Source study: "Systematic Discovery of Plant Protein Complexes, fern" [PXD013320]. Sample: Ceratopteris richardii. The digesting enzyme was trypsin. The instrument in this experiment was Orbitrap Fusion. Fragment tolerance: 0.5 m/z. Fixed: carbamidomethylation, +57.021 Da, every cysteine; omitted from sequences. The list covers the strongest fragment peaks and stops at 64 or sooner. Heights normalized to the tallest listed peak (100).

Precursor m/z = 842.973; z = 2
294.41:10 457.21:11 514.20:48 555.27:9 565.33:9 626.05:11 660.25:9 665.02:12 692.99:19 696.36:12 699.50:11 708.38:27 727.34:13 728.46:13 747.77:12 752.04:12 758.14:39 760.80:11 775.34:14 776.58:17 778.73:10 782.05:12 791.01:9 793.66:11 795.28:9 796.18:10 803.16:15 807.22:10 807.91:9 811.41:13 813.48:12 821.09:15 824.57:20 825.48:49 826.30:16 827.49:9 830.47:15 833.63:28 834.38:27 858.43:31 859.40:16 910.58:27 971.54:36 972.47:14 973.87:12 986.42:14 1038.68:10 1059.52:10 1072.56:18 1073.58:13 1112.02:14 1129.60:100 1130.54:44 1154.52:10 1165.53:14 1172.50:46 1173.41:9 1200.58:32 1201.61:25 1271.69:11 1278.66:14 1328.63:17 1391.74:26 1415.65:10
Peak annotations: 858.43 is y7 | 971.54 is y8 | 1072.56 is y9 | 1129.60 is y10 | 565.33 is y10^2 | 1200.58 is y11 | 1271.69 is y12 | 1328.63 is y13 | 665.02 is y13^2 | 1415.65 is y14 | 708.38 is y14^2 | 758.14 is y15^2 | 793.66 is y16^2 | 1165.53 is b13 | 1278.66 is b14 | 1391.74 is b15 | 696.36 is b9-H2O | 457.21 is a6 | 859.40 is y7 iso1 | 972.47 is y8 iso1 | 1073.58 is y9 iso1 | 1130.54 is y10 iso1 | 1201.61 is y11 iso1
Candidates:
  VAVSGAAGTISNHLLFK (confidence 0.99)
Molecular formula: C76H125N21O22 | Protein match: malate dehydrogenase (NADP(+)) (KP509_19G013200, A0A8T2SM15) | Residues: 118-134 | Observed mass: 1683.931 Da | Stretches of unproven order: S11-H13, F16-K17